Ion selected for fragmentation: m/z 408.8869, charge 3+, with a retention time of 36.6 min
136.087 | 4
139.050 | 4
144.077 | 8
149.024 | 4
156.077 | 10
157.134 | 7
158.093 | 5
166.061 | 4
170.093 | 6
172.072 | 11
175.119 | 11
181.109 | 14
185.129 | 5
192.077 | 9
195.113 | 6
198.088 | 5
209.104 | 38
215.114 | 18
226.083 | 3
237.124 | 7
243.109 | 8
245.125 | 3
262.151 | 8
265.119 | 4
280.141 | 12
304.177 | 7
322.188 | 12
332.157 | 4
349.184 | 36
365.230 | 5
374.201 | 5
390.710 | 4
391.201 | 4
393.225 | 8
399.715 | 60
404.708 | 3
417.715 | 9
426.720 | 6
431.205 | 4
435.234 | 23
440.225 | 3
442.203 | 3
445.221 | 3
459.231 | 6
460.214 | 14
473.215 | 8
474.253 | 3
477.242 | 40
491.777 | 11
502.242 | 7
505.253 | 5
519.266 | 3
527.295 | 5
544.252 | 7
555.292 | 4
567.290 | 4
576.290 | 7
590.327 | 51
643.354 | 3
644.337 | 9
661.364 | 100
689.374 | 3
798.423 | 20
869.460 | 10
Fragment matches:
175.12,y1
262.15,y2
349.18,y3
477.24,y4
590.33,y5
661.36,y6
798.42,y7
399.72,y7++
869.46,y8
435.23,y8++
491.78,y9++
527.30,y10++
172.07,b1
243.11,b2
158.09,y1-NH3
245.13,y2-NH3
332.16,y3-NH3
459.23,y4-H2O
460.21,y4-NH3
643.35,y6-H2O
644.34,y6-NH3
390.71,y7-H2O++
391.20,y7-NH3++
426.72,y8-NH3++
226.08,b2-NH3
144.08,a1
215.11,a2
157.13,int(AL-CO)
181.11,int(AH-CO)
185.13,int(AL)
209.10,int(AH)
280.14,int(AHA)
322.19,int(LAH)
393.23,int(ALAH)
Candidate: [Carbamidomethyl]-NALAHALQSSR
Reliability: high
Chemical formula: C50H85N19O17
Theoretical neutral mass: 1223.6371 Da
Error: +1.5 ppm
Explained intensity: 79%
Neutral mass: 1223.639 Da

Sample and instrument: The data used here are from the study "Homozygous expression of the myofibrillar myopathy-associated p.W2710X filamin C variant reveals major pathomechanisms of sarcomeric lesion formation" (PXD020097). The sample was prepared from Mus musculus. The study examines homozygous knock-in mice carrying the myofibrillar myopathy-associated filamin C p.W2711X truncation to uncover mechanisms of sarcomeric lesion formation. Type I and type II fibers were laser-microdissected from soleus muscle of homozygous and wild-type mice and compared by label-free spectral-counting proteomics. Experimental condition: material: soleus muscle fiber sarcoplasm, laser-microdissected; extract: tryptic digest. Protease: trypsin. Data were collected on Q Exactive.